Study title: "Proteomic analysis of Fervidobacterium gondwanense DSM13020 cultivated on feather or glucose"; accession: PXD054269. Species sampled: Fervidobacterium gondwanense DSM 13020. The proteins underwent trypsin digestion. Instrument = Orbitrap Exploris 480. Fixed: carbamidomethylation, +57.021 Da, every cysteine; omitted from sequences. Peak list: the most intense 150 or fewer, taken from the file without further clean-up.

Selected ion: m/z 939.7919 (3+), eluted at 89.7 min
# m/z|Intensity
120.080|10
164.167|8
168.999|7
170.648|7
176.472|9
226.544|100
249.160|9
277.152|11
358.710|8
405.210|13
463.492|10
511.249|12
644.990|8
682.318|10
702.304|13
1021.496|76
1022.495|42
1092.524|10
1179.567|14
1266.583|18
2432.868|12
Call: LYEAQNIVDGSFTLSSAPLENYGGSGK (90%)
Precursor error: +1.2 ppm
Bonds covered: 7 of 26
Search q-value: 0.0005
Protein: Outer membrane protein assembly factor BamB, contains PQQ-like beta-propeller repeat (SAMN02745226_00208, A0A1M7RVC9)
Residues: 206-232
Protein's organism: Fervidobacterium gondwanense
Precursor neutral mass: 2816.354 Da
Interpreted peaks: 405.210 -> y5+, 682.318 -> y7+, 1021.496 -> y10+, 511.249 -> y10++, 1092.524 -> y11+, 1179.567 -> y12+, 1266.583 -> y13+, 277.152 -> b2+, 702.304 -> b6-NH3+, 249.160 -> a2+, 120.080 -> F immonium, 1022.495 -> y10+ isotope